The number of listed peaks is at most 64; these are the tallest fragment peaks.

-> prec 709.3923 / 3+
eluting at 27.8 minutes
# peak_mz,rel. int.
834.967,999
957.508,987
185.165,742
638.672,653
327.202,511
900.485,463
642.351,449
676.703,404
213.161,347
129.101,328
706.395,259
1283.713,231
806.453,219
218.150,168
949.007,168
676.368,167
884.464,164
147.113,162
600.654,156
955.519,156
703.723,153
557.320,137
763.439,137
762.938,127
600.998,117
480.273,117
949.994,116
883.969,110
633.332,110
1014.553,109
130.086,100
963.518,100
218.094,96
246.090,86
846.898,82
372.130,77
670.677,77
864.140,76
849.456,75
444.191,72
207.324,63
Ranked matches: {"VLNMGSIKPIDREAIEAAAK": "99%"}
Mods: none; Elemental formula: C92H160N26O29S; Monoisotopic mass: 2125.1565 Da; Precursor mass error: -0.7 ppm; Matched intensity: 77%; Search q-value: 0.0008; Protein match: Transketolase (CPZ25_010840, A0A4P9CAR2); Location: 219-238; Organism: Eubacterium maltosivorans
What each peak is:
y16²⁺: 834.967
y18²⁺: 957.508
a2: 185.165
y18³⁺: 638.672
b3: 327.202
y17²⁺: 900.485
y12²⁺: 642.351
b2: 213.161
y1-H2O: 129.101
y13²⁺: 706.395
y15²⁺: 806.453
y2: 218.150
y18-NH3²⁺: 949.007
y19³⁺: 676.368
b16²⁺+i: 884.464
y1: 147.113
precursor-NH3³⁺: 703.723
y14²⁺+i: 763.439
y14²⁺: 762.938
b16²⁺: 883.969
y1-NH3: 130.086
int. NM-CO: 218.094
int. NM: 246.090

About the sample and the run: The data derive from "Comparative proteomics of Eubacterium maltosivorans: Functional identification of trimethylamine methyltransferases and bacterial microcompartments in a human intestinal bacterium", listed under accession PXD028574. The sample material stems from Eubacterium maltosivorans. Conditions of this sample: material: cells; medium: basal medium with 2.5 g/L peptone and 2.5 g/L yeast extract; treatment: choline; dose: 20 mM; time: late exponential phase. For digestion, trypsin was used. Recorded with HCD fragmentation (instrument: Orbitrap Exploris 480).